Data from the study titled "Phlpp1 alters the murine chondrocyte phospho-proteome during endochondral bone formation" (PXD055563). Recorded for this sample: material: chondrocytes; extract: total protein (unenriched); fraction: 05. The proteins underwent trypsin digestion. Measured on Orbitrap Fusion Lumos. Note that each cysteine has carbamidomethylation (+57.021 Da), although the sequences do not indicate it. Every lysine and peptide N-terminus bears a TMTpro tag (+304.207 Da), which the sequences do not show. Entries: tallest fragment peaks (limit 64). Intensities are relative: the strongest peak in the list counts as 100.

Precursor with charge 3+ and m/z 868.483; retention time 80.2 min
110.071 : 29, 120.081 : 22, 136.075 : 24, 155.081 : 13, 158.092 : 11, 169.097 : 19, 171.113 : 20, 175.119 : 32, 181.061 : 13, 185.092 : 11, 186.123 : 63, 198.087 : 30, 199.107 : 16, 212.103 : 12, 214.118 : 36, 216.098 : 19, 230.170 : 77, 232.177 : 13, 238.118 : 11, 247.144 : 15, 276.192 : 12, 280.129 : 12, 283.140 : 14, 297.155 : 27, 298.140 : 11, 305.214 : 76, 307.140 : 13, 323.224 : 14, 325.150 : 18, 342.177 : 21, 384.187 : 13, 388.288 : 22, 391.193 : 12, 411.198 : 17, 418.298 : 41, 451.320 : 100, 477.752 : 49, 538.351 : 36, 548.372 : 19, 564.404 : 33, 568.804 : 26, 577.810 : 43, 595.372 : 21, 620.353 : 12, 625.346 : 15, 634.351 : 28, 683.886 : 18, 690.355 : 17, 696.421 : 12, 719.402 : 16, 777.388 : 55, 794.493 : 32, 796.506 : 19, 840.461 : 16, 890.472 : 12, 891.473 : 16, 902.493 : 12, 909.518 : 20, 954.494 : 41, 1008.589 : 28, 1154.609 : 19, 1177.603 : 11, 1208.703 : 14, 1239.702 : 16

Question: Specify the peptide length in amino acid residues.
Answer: The peptide is 18 residues long.

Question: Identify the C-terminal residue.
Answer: K, that is, lysine.

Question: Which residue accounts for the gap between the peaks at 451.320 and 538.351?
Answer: For a gap of 87.031, the match is serine (S), with residue mass 87.032.

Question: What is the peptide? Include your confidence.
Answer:
1) RQSYDISIVAQVDQTGSK	0.99

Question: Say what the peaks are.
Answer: 451.320 y1; 538.351 y2; 595.372 y3; 696.421 y4; 954.494 b5; 477.752 b5^2+; 1154.609 b7; 577.810 b7^2+; 634.351 b8^2+; 683.886 b9^2+; 719.402 b10^2+; 890.472 b13^2+; 568.804 b7-18^2+; 625.346 b8-18^2+; 136.075 Y immonium; 305.214 tag ion

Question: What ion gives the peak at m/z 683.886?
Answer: For m/z 683.886, the assignment is b9^2+: the first 9 residues (RQSYDISIV), charge 2+.

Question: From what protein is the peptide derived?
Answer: Histone-arginine methyltransferase CARM1 (Carm1, Q9WVG6), residues 446 to 463.

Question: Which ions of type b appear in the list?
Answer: b5, b7, b8, b9, b10 and b13.